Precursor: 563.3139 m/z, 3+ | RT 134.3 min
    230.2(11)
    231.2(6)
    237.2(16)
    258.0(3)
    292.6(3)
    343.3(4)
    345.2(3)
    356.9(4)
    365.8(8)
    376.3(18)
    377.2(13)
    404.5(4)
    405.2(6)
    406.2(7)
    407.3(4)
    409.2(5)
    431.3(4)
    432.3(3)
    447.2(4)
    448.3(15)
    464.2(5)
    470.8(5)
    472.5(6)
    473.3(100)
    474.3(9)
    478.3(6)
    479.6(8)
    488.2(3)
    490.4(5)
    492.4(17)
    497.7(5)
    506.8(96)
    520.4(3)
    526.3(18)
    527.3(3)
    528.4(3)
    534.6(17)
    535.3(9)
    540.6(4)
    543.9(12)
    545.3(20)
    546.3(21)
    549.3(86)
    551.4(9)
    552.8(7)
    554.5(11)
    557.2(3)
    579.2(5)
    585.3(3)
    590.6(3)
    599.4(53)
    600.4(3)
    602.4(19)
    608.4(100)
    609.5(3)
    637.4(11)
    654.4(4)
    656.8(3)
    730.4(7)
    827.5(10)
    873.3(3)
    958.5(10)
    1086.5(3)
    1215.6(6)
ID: (+229.16)-LFFW(+3.99)MQEPK(+229.16) (90%)
Formula: C76[13C]8H124N14[15N]2O18S | Share of listed intensity explained: 49% | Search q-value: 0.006 | Protein's organism: Homo sapiens | Order not shown by the fragments: none
Ions assigned: 237.2 y2^2+; 343.3 b1; 365.8 y4^2+; 376.3 y1; 405.2 b4-18^2+; 431.3 y5^2+; 470.8 b5-18^2+; 473.3 y2; 474.3 y2 isotope; 479.6 b5^2+; 490.4 b2; 526.3 y6^2+; 543.9 b6^2+; 599.4 b7-18^2+; 602.4 y3; 608.4 b7^2+; 637.4 b3; 656.8 b8^2+; 730.4 y4; 827.5 b4; 958.5 b5; 1086.5 b6; 1215.6 b7

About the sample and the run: Organism(s): Homo sapiens. The digestion used trypsin. The peptide ions were fragmented by CID; the mass spectrometer was Orbitrap Fusion Lumos. Expect fragment mass errors of up to 0.5 m/z.